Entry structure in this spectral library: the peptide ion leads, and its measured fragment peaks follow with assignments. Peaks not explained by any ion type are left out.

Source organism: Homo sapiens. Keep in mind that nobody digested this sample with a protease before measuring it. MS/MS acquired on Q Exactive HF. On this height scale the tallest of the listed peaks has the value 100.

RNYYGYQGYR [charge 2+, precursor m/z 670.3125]
112.087	1	immonium R-17
136.076	4	immonium Y
157.109	2	y1-18
158.093	2	y1-17
175.119	4	y1
654.298	2	b5
743.349	2	y6
789.370	1	a6
817.364	2	b6
906.412	1	y7
945.419	4	b7
1002.443	4	b8
1069.472	1	y8
1166.501	1	y9-17
1183.515	6	y9
1339.618	100	precursor
Est. probability: 0.99

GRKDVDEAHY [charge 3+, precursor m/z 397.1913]
84.045	6	immonium E-18
84.081	33	immonium K-17
102.055	6	immonium E
110.072	100	immonium H
136.076	53	immonium Y
181.108	3	internal-AH-28
182.081	25	y1
197.103	7	b2-17
209.104	8	internal-AH
214.130	6	b2
217.082	3	internal-DE-28
220.124	2	b4-18^2+
245.077	4	internal-DE
319.139	21	y2
338.146	6	internal-EAH
342.224	4	b3
390.177	12	y3
439.240	4	b4-18
453.172	7	internal-DEAH
457.252	38	b4
501.208	8	y4-18
519.219	9	y4
528.327	4	a5
556.321	4	b5
634.247	24	y5
671.347	6	b6
800.386	4	b7
843.431	7	a8
871.425	13	b8
Est. probability: 0.99

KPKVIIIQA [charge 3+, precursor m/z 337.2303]
84.045	56	immonium Q-17
84.081	19	immonium K-17
86.097	100	immonium L/I
90.056	37	y1
101.071	10	immonium Q
200.104	3	y2-18
201.087	25	y2-17
226.156	3	b2
566.404	10	b5
679.488	28	b6
Est. probability: 0.99